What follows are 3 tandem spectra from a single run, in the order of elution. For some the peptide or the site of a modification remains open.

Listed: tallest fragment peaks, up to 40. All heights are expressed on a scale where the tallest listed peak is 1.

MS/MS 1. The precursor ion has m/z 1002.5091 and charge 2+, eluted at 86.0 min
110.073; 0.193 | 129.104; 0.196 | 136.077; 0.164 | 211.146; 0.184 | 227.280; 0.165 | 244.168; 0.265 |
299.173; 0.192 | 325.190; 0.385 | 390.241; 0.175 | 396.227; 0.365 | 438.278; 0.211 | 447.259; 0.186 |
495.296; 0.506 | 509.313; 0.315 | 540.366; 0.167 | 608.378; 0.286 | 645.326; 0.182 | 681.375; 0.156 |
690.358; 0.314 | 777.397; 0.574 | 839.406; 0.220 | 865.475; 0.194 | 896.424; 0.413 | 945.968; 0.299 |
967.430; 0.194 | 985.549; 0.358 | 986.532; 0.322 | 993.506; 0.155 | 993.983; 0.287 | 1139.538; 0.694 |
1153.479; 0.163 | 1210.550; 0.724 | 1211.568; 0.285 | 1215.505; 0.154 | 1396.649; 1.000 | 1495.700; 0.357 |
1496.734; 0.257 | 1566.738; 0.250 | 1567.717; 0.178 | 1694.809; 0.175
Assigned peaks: 110.073 = immonium H; 129.104 = y1-H2O; 211.146 = b2; 244.168 = y2; 299.173 = internal VQA; 325.190 = internal PVQ; 396.227 = internal PVQA; 438.278 = b4; 495.296 = internal PVQAV; 509.313 = b5; 608.378 = b6; 645.326 = y6; 681.375 = internal PVQAVW; 839.406 = y7; 896.424 = y8; 945.968 = y17++; 993.506 = precursor-H2O++; 993.983 = precursor-NH3++; 1139.538 = y10; 1210.550 = y11; 1396.649 = y12; 1495.700 = y13; 1566.738 = y14; 1694.809 = y15
Top hit: IPVQAVWAGWGH(cam)ASENPK
Match confidence: 0.75

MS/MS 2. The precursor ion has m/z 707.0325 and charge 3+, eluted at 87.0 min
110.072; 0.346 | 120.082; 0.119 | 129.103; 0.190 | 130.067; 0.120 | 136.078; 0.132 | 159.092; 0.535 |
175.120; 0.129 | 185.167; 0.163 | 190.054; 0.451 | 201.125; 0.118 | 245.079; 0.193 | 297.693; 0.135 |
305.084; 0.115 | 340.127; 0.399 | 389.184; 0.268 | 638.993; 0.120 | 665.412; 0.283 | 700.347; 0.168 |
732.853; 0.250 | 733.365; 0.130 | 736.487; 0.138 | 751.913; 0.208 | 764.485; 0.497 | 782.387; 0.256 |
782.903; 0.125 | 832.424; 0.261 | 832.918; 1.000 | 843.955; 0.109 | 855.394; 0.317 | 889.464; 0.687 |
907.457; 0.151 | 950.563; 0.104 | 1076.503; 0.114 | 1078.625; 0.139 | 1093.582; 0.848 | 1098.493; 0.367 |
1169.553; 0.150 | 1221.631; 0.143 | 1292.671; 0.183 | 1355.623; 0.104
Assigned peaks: 110.072 = immonium H; 129.103 = y1-H2O; 159.092 = immonium W; 175.120 = b3-H2O++; 297.693 = b5++; 665.412 = b6; 736.487 = a7; 764.485 = b7; 782.387 = y7; 950.563 = b8; 1078.625 = b10; 1098.493 = y10; 1169.553 = y11; 1355.623 = y12
Top hit: RIPVQAVWAGW(ox)GHASENPK
Match confidence: 0.25
Also possible: RIPVQAVWAGWGH(ox)ASENPK - 0.05

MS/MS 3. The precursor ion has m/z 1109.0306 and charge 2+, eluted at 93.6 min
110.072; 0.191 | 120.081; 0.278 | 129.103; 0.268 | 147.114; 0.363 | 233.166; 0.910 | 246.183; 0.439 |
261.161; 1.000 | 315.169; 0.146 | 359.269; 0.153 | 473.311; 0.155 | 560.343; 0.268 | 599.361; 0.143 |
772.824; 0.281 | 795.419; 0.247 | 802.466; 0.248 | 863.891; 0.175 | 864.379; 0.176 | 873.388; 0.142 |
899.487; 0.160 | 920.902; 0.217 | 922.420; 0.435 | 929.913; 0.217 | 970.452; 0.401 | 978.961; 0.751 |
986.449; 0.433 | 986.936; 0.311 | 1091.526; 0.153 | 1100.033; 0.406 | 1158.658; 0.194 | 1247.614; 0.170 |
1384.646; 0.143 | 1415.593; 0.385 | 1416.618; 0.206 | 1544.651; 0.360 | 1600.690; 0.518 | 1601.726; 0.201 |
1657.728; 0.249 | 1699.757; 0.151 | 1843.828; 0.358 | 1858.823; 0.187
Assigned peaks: 120.081 = immonium F; 129.103 = y1-H2O; 147.114 = y1; 233.166 = a2; 246.183 = y2; 261.161 = b2; 315.169 = internal ISN; 359.269 = y3; 473.311 = y4; 560.343 = y5; 599.361 = b6-H2O; 802.466 = y7; 922.420 = y17++; 970.452 = y18-NH3++; 978.961 = y18++; 1100.033 = precursor-H2O++; 1384.646 = y12; 1415.593 = b13; 1544.651 = b14; 1600.690 = y14; 1657.728 = b15; 1699.757 = y15; 1843.828 = y17; 1858.823 = b17
Top hit: FIIGSVSEDNSEDEISNLVK + a sodium ion in place of a proton (+21.982 Da) (site open)
Match confidence: 0.90

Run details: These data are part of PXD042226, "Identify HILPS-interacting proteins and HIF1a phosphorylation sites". Biological source: Homo sapiens. Protease for the digest: trypsin. Data were collected with HCD fragmentation on Q Exactive.